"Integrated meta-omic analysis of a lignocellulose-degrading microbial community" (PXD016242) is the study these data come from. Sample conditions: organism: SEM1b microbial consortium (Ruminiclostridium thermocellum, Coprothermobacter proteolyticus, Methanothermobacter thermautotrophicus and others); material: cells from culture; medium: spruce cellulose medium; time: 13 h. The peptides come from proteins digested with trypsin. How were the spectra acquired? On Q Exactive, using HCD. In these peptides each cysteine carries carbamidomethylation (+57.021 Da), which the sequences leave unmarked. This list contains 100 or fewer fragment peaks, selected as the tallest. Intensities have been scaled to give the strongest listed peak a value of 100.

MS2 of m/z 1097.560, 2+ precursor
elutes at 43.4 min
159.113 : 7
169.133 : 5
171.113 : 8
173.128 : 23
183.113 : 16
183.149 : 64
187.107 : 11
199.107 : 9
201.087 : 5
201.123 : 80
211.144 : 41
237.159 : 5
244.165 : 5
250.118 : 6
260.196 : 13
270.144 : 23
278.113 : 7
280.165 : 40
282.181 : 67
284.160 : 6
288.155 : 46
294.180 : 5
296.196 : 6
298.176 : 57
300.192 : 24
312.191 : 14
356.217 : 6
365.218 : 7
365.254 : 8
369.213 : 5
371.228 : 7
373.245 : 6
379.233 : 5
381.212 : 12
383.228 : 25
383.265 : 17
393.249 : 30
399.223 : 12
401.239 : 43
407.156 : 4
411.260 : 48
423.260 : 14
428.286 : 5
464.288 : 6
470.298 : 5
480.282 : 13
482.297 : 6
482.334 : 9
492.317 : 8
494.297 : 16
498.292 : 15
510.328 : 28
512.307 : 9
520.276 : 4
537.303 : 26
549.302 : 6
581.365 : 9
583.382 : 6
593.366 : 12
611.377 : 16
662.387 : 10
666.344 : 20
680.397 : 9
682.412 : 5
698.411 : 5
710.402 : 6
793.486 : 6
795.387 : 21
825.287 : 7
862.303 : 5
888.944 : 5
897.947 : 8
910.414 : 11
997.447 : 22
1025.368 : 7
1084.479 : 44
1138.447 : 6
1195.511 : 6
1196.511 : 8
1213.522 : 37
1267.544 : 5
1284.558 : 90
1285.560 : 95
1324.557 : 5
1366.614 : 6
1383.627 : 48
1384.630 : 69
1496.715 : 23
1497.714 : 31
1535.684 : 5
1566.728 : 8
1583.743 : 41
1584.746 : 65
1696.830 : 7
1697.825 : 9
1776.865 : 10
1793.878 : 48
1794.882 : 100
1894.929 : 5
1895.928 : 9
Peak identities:
1794.882,y16+i
1285.560,y11+i
1284.558,y11
201.123,b2
1384.630,y12+i
282.181,b3-H2O
1584.746,y14+i
183.149,int. PI-CO
298.176,int. VTP
411.260,int. VTPI
1793.878,y16
1383.627,y12
288.155,int. SVT
1084.479,y9
401.239,b4
1583.743,y14
211.144,int. PI
280.165,int. VTP-H2O
1213.522,y10
1497.714,y13+i
510.328,int. PISLV
537.303,y4
383.228,b4-H2O
300.192,b3
173.128,a2
1496.715,y13
270.144,int. SVT-H2O
997.447,y8
795.387,y6
666.344,y5
183.113,b2-H2O
611.377,b6
498.292,b5
312.191,int. TPI
423.260,y3
480.282,b5-H2O
260.196,y2
593.366,b6-H2O
399.223,int. TPIS
187.107,int. SV
910.414,y7
1776.865,y16-NH3
581.365,int. PISLVA
1895.928,y17+i
1697.825,y15+i
199.107,int. TP
680.397,b7-H2O
171.113,int. VA
1196.511,y10-H2O+i
1566.728,y14-NH3
159.113,int. SV-CO
371.228,int. SLVA
278.113,int. NY
1696.830,y15
583.382,a6
1195.511,y10-H2O
793.486,b8-H2O
250.118,int. NY-CO
373.245,a4
698.411,b7
201.087,int. AE
1894.929,y17
294.180,int. TPI-H2O
470.298,a5
520.276,y4-NH3
407.156,int. ENY
Candidate peptides:
1. ISVTPISLVAESSDEENYIK (confidence 0.99)
Formula: C96H156N22O36
Theoretical neutral mass: 2193.1053 Da
Protein match: UPF0210 protein Cthe_0410 (Cthe_0410, A3DCG9)
Location: 76-95
Taxon: Acetivibrio thermocellus
Measured neutral mass: 2193.105 Da
Order taken from the database: I1-S2, I19-K20